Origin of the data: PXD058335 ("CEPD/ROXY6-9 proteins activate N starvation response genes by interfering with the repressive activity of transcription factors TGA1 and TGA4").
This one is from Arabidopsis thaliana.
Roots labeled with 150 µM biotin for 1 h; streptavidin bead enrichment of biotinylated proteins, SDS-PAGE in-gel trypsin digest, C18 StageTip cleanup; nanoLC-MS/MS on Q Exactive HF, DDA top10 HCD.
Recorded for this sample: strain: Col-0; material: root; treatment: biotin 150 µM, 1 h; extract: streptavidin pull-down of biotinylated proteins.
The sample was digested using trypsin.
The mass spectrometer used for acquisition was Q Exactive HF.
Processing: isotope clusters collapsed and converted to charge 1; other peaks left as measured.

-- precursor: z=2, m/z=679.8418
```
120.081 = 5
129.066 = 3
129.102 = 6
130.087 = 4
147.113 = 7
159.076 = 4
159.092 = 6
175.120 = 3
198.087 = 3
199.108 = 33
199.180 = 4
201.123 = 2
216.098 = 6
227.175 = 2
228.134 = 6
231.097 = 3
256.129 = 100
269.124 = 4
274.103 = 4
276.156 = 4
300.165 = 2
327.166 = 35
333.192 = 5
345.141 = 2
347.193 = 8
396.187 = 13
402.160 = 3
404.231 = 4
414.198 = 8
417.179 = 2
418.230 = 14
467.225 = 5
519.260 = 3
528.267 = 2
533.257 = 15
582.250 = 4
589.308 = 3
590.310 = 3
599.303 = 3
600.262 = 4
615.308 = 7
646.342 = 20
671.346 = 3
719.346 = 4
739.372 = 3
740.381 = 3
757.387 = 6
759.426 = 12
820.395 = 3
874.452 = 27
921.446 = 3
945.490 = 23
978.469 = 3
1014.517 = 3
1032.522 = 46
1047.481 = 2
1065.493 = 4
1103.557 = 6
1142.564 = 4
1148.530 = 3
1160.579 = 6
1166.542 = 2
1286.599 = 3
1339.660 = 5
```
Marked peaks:
147.113 y1 +K
276.156 y2 +E
347.193 y3 +A
418.230 y4 +A
533.257 y5 +D
646.342 y6 +L
759.426 y7 +I
874.452 y8 +D
945.490 y9 +A
1032.522 y10 +S
1103.557 y11 +A
1160.579 y12 +G
199.108 b2 +[Formyl]-VA
256.129 b3 +G
327.166 b4 +A
414.198 b5 +S
600.262 b7 +AD
129.102 y1-H2O
130.087 y1-NH3
1014.517 y10-H2O
1142.564 y12-H2O
396.187 b5-H2O
467.225 b6-H2O
582.250 b7-H2O
228.134 a3
129.066 int(AG)
159.076 int(AS)
198.087 int(GAS-H2O)
199.180 int(IL-CO)
216.098 int(GAS)
227.175 int(IL)
274.103 int(SAD)
345.141 int(ASAD)
Sequences that fit:
#1 [Formyl]-VAGASADILDAAEK (90%)
Calculated monoisotopic mass: 1357.6725 Da | Precursor mass error: -2.6 ppm | Matched intensity: 81% | Bond coverage: 12 of 13 | Neutral mass: 1357.669 Da | Residues the ladder does not order: V1-A2